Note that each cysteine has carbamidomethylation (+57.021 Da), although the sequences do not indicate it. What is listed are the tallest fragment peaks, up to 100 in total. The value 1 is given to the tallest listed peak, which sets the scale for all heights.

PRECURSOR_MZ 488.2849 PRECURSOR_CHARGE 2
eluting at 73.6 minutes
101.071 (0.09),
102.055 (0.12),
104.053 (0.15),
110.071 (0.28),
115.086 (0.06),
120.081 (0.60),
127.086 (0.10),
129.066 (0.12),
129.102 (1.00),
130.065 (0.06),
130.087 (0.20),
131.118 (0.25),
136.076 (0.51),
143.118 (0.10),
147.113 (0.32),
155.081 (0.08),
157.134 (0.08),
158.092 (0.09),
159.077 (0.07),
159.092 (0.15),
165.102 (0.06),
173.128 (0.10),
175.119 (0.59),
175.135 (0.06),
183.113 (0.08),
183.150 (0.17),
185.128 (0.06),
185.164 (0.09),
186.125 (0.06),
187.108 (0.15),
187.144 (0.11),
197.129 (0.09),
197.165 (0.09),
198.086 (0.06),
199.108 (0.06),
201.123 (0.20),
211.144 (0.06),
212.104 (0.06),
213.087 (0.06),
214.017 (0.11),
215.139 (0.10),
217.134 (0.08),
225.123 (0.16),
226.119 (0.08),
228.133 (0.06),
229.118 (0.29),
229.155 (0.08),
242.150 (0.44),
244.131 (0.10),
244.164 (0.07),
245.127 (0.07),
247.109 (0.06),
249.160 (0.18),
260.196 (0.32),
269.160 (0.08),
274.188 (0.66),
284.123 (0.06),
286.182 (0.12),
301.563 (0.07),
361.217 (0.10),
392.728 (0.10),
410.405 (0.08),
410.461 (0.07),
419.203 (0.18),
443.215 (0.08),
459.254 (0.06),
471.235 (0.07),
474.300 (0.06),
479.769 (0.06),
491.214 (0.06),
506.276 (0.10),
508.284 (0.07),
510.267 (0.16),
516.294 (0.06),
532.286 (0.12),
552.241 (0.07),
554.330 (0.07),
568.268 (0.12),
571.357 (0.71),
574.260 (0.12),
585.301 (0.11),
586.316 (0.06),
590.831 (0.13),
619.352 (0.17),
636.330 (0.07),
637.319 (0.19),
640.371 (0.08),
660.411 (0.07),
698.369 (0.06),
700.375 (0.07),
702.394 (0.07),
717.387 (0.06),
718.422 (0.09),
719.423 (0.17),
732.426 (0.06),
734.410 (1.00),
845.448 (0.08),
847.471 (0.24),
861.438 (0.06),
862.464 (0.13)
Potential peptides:
1. IQYPISVR	confident
PTMs: none | Precursor mass error: +0.3 ppm | Bonds covered: 7 of 7 | From protein: DSL domain-containing protein (DPMN_023725, A0A9D4LQ84) | Location: 104-111 | Observed mass: 974.555 Da
Peak labels:
mz,ion
101.071,imm. Q
136.076,imm. Y
158.092,y1-NH3
175.119,y1
225.123,b2-NH3
242.150,b2
274.188,y2
286.182,y5^2
361.217,y3
474.300,y4
479.769,p-NH3^2
554.330,y5-NH3
571.357,y5
702.394,b6
717.387,y6-NH3
734.410,y6
845.448,y7-NH3
862.464,y7

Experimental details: The sample was obtained from Dreissena rostriformis bugensis. Digestive gland lysed in urea/thiourea/CHAPS buffer, sonicated, reduced, alkylated and trypsin-digested in solution; nano-LC on PepMap C18 (50 cm) with 170 min gradient; Q Exactive HF-X data-dependent acquisition, top 15. Experimental condition: material: digestive gland. The protease used was trypsin. Measurements were performed with Q Exactive HF-X as the instrument.